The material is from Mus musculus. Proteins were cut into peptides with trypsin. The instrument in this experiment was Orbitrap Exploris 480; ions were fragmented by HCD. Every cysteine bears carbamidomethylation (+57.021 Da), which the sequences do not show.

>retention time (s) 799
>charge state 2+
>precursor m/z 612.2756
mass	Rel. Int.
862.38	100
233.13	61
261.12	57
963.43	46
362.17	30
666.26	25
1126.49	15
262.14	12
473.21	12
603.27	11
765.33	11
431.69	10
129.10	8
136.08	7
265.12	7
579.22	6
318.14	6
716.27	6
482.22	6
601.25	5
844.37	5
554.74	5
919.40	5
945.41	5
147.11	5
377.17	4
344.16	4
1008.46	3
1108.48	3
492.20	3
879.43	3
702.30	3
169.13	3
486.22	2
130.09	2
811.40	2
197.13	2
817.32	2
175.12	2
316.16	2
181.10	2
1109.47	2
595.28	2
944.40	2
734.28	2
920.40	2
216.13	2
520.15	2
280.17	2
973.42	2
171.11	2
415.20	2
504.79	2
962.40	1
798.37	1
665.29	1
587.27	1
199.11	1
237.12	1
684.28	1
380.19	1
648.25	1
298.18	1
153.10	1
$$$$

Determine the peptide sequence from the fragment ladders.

The precursor ion at m/z 612.2756 carries charge 2+, so its neutral mass is 1222.537 Da.

From the C-terminus, the y series, with water plus one proton (19.018) as its origin:
y1 147.11: +128.09 = K
y2 262.14: +115.03 = D
y3 377.17: +115.03 = D
y4 492.20: +115.03 = D
y5 579.22: +87.02 = S
y6 666.26: +87.04 = S
y7 765.33: +99.07 = V
y8 862.38: +97.05 = P
y9 963.43: +101.05 = T
y10 1126.49: +163.06 = Y
Gap from the last y ion to MH+: 97.05 = P

Beginning at a proton (1.007), read the b ions from the N-terminus:
b2 261.12: +260.11 = perhaps L/I + M(+15.99), or P + Y (order unknown)
b3 362.17: +101.05 = T
b 962.40: +600.23 = a gap, left open
Final b -> MH+ less water: 243.13 = perhaps D + K, or R + S (order unknown)

The spectrum is assigned to PYTPVSSDDDK, calculated mass 1222.535 Da.

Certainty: almost certain
Matched peaks:
  147.11 y1
  262.14 y2
  377.17 y3
  492.20 y4
  579.22 y5
  666.26 y6
  765.33 y7
  862.38 y8
  431.69 y8++
  963.43 y9
  482.22 y9++
  1126.49 y10
  261.12 b2
  362.17 b3
  962.40 b9
  129.10 y1-H2O
  130.09 y1-NH3
  648.25 y6-H2O
  844.37 y8-H2O
  945.41 y9-H2O
  473.21 y9-H2O++
  1108.48 y10-H2O
  1109.47 y10-NH3
  554.74 y10-H2O++
  344.16 b3-H2O
  944.40 b9-H2O
  233.13 a2
  603.27 p-H2O++
  169.13 PV-CO internal
  171.11 TP-CO internal
  181.10 TP-H2O internal
  197.13 PV internal
  199.11 TP internal
  237.12 YT-CO internal
  265.12 YT internal
  280.17 TPV-H2O internal
  298.18 TPV internal
  486.22 PVSSD internal
  601.25 PVSSDD internal
  136.08 imm(Y)